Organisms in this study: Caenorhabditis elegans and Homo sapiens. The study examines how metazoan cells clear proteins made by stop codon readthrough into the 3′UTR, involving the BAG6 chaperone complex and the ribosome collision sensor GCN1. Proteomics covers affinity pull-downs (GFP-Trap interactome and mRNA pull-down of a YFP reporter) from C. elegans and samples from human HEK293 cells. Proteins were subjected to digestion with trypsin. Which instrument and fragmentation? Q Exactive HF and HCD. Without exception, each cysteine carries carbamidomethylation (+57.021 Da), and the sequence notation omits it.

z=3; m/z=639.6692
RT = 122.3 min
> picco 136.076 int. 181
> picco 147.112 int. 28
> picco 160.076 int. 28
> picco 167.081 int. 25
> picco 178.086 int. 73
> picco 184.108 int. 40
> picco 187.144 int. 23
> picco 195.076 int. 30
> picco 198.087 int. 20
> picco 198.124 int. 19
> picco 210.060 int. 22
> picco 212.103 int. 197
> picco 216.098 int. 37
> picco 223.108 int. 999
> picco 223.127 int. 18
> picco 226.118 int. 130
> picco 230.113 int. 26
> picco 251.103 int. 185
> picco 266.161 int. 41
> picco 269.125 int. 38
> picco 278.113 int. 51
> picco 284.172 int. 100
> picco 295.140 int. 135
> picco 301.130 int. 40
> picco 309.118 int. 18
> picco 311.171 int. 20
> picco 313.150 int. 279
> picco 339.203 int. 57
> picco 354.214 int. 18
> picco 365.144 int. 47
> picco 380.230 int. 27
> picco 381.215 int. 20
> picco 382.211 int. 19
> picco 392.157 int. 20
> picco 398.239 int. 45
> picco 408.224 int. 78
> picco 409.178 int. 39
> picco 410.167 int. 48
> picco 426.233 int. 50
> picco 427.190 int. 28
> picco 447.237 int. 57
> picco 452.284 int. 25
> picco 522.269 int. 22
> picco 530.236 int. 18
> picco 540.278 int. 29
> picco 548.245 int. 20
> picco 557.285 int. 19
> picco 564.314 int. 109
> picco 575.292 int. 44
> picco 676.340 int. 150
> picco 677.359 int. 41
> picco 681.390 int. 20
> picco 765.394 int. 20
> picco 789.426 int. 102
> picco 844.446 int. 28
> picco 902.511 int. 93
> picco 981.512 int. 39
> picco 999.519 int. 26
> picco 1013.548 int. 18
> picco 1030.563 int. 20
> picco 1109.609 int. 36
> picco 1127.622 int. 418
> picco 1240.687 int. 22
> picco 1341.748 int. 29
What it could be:
  SYNPNTLPQLLTQYHK: almost certain
Modified residues: none
Chemical formula: C87H133N23O26
Monoisotopic mass: 1915.9792 Da
Intensity explained: 82%
Cleavages seen: 13 of 15
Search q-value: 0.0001
From protein: Peptidase_M13_N domain-containing protein (nep-17, O45569)
Position in protein: 342-357
Species: Caenorhabditis elegans
Precursor neutral mass: 1915.986 Da
Peaks accounted for: 223.11 a2 | 1127.62 y9 | 313.15 internal-PNT | 212.10 internal-NP | 251.10 b2 | 136.08 immonium Y | 676.34 y5 | 295.14 internal-PNT-H2O | 226.12 internal-PQ | 564.31 y9 2+ | 789.43 y6 | 284.17 y2 | 902.51 y7 | 447.24 y3 | 339.20 internal-LPQ | 278.11 internal-YN | 426.23 internal-PNTL | 365.14 b3 | 575.29 y4 | 266.16 y2-H2O | 301.13 internal-YH | 184.11 internal-NP-CO | 216.10 internal-NT | 1109.61 y9-H2O | 1341.75 y11 | 147.11 y1 | 427.19 internal-NPNT | 230.11 internal-TQ | 452.28 internal-LPQL | 1240.69 y10 | 198.09 internal-NT-H2O | 1030.56 y8 | 681.39 internal-PQLLTQ | 557.29 y4-H2O | 198.12 internal-PQ-CO | 530.24 internal-TQYH | 1013.55 y8-NH3